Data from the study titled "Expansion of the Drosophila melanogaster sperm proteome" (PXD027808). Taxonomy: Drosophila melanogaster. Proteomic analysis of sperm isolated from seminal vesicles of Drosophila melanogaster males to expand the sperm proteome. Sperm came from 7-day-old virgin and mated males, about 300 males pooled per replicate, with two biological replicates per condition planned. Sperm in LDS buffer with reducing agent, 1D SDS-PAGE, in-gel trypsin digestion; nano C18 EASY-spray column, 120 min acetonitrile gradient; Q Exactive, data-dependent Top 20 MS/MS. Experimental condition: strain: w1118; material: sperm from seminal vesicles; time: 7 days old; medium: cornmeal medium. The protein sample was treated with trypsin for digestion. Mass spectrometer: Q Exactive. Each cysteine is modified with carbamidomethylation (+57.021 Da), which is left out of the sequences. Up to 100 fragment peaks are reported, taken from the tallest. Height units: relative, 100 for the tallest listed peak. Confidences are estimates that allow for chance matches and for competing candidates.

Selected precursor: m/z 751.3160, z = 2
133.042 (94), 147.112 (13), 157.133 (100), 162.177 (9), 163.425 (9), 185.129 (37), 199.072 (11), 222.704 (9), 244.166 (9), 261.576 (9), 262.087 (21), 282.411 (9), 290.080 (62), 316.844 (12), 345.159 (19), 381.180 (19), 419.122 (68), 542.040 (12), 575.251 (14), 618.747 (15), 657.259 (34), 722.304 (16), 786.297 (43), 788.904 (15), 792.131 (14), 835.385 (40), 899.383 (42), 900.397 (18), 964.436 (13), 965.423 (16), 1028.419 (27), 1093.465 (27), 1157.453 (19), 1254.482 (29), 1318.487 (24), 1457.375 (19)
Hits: {"AICEELEEM[+15.9949]SM[+15.9949]K": "99%"}
PTMs: oxidation on M9 and oxidation on M11; Molecular formula: C59H100N14O25S3; Mass error: +1.9 ppm; Precursor neutral mass: 1500.617 Da; Order not shown by the fragments: A1-I2, E8-M9, S10-M11
Peak labels: y1+ at 147.112, y3+ at 381.180, y5+ at 657.259, y6+ at 786.297, y7+ at 899.383, y8+ at 1028.419, y9+ at 1157.453, b2+ at 185.129, b3+ at 345.159, y6-CH4SO+ at 722.304, y7-CH4SO+ at 835.385, y9-CH4SO+ at 1093.465, a2+ at 157.133, internal CEE at 419.122, imm C(cam) at 133.042